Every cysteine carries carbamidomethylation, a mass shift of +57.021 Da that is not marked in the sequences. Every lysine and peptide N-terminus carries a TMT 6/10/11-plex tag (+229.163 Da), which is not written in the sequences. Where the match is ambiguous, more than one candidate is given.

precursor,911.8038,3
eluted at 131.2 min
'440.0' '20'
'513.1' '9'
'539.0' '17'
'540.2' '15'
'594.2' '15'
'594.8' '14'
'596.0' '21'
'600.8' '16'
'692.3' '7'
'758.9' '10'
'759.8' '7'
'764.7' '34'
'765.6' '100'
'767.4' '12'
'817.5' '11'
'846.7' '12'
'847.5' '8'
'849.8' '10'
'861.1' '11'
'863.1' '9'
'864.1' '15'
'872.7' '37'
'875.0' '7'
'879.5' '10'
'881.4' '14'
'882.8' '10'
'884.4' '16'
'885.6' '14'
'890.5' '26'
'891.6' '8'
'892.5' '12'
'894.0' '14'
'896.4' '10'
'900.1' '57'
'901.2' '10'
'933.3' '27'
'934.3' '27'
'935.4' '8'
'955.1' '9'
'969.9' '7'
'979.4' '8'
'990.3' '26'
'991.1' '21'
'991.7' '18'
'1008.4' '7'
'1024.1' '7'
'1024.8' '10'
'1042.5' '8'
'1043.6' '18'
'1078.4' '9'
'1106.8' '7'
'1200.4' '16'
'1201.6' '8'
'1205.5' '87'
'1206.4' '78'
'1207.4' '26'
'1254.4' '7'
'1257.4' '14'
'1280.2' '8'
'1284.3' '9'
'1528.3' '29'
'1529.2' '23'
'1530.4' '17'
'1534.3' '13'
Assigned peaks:
440.0: b2
600.8: y12++
692.3: y6
764.7: y16++
767.4: b13++
846.7: y17++
872.7: b15++
884.4: b6
933.3: y9
990.3: y10
1042.5: b8
1200.4: y12
1205.5: b9
1206.4: b9 M+1
1257.4: y13
1280.2: b24++
Proposed sequence: PLPPSYGTYPSSGPLGPGSTSSLER (confidence 90%)
Theoretical neutral mass: 2732.3860 Da; Protein's organism: Mus musculus; Precursor neutral mass: 2732.390 Da; Residues the ladder does not order: P1-L2, P3-Y6, G7-T8, P10-S12, P14-L15, P17-S19, T20-E24

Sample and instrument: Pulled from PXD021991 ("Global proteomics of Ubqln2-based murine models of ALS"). Organisms in this study: Homo sapiens and Mus musculus. Conditions of this sample: material: hippocampus; tmt channels: Ubqln2 knockout and wild type littermates mixed; method: TMT10-plex SPS-MS3, Orbitrap Fusion; fraction: 9. The proteins underwent trypsin digestion. Spectra were acquired by CID fragmentation. Fragment m/z values are accurate only to about 0.5.